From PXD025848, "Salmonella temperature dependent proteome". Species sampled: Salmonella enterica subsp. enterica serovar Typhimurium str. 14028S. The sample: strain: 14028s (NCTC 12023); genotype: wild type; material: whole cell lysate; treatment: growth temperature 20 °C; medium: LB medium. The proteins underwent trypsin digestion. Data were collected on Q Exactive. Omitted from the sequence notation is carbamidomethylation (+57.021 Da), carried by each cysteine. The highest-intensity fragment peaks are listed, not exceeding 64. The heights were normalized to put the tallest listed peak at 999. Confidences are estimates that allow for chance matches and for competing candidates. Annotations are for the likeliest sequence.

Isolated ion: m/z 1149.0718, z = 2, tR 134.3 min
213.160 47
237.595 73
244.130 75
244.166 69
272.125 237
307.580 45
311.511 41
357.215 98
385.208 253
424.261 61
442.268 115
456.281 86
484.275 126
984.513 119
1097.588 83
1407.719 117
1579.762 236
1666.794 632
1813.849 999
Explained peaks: 244.166 = y2+ +PK, 442.268 = y4+ +PT, 984.513 = y9+, 1097.588 = y10+ +L, 1407.719 = y12+ +YF, 1579.762 = y14+ +GD, 1666.794 = y15+ +S, 1813.849 = y16+ +F, 272.125 = b3+ +N[+0.9840]GV, 385.208 = b4+ +L, 484.275 = b5+ +V, 424.261 = y4-H2O+, 244.130 = a3+, 357.215 = a4+, 456.281 = a5+, 213.160 = internal VL
Hits: {"N[+0.9840]GVLVFSGDYFLDEQGLPTPK": "95%"}
Elemental formula: C106H157N23O34; Theoretical neutral mass: 2296.1263 Da; Explained intensity: 95%; Order not fixed by the main ion series: N1-V3, G8-D9, Y10-F11, D13-L17, P18-T19, P20-K21